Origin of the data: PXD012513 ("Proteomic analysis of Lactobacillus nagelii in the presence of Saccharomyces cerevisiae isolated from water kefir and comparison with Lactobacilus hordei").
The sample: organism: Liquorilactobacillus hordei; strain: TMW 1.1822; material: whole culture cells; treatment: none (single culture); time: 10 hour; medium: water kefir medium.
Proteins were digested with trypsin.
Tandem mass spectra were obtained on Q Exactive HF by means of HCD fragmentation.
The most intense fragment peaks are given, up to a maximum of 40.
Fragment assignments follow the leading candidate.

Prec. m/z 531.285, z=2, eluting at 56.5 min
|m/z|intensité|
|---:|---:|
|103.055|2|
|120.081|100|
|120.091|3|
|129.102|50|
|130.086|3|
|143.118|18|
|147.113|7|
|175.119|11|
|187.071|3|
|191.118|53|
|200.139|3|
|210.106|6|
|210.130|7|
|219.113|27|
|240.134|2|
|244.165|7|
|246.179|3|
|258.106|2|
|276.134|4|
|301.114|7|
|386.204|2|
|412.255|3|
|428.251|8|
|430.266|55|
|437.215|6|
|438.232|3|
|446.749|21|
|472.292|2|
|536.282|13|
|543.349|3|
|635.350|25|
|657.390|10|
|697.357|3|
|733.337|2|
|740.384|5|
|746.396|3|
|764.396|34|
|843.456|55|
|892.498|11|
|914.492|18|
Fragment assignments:
ion	m/z
y1 +K	147.113
y2 +V	246.179
y4 +PS	430.266
y5 +I	543.349
y6 +N	657.390
y8 +GE	843.456
y9 +A	914.492
b2 +FA	219.113
b3 +G	276.134
y1-H2O	129.102
y1-NH3	130.086
y4-H2O	412.255
a2	191.118
int GE	187.071
int AGE	258.106
int GEN	301.114
F immonium	120.081
Top hit: FAGENIPSVK (confidence 0.99)
Modified residues: none
Elemental formula: C48H76N12O15
Theoretical neutral mass: 1060.5553 Da
Intensity explained: 67%
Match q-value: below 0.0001
Protein's organism: Liquorilactobacillus hordei
Neutral mass: 1060.555 Da
Likely co-fragmented peptide: GIKEVVFDR (2+, m/z 531.80): y1 175.119, b4 428.251, y3 437.215, y4 536.282, y5 635.350, y6 764.396